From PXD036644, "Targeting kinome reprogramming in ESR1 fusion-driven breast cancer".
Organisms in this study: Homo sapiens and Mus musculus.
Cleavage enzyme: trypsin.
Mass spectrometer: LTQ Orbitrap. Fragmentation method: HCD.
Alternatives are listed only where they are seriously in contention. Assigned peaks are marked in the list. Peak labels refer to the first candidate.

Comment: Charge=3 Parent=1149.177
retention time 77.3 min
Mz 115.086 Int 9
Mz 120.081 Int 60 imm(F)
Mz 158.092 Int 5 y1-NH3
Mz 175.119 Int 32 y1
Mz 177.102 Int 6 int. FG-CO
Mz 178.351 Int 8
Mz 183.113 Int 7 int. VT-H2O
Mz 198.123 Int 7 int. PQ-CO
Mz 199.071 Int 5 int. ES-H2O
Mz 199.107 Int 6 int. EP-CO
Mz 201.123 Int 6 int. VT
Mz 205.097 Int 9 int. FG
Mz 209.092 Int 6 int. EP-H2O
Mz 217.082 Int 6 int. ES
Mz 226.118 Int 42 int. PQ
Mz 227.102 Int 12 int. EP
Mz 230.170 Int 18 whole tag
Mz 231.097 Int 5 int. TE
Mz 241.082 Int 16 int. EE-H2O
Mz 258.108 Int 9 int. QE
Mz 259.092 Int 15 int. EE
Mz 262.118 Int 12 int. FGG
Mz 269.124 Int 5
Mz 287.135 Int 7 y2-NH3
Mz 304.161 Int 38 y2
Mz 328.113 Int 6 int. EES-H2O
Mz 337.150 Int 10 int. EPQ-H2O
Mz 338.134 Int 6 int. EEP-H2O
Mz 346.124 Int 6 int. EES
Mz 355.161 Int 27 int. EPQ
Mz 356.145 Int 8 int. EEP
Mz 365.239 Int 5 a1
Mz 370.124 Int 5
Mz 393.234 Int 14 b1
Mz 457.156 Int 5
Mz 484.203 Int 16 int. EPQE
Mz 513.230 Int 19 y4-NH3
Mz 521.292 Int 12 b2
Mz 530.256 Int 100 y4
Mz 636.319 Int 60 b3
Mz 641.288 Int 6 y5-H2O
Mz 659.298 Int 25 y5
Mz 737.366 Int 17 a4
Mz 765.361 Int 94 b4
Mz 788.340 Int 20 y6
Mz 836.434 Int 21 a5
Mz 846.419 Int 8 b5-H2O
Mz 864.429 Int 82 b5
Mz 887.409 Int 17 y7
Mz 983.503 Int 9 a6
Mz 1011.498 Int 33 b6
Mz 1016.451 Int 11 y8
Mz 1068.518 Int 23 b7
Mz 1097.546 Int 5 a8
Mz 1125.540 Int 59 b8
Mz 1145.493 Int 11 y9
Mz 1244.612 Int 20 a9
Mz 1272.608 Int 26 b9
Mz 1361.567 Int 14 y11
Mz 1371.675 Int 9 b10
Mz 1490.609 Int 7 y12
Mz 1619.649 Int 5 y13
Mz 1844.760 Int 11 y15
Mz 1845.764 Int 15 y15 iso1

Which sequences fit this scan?
[+229.1629]-YQDEVFGGFVTEPQEESEEEVEEPEER [secure]

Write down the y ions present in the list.
y1, y2, y4, y5, y6, y7, y8, y9, y11, y12, y13 and y15.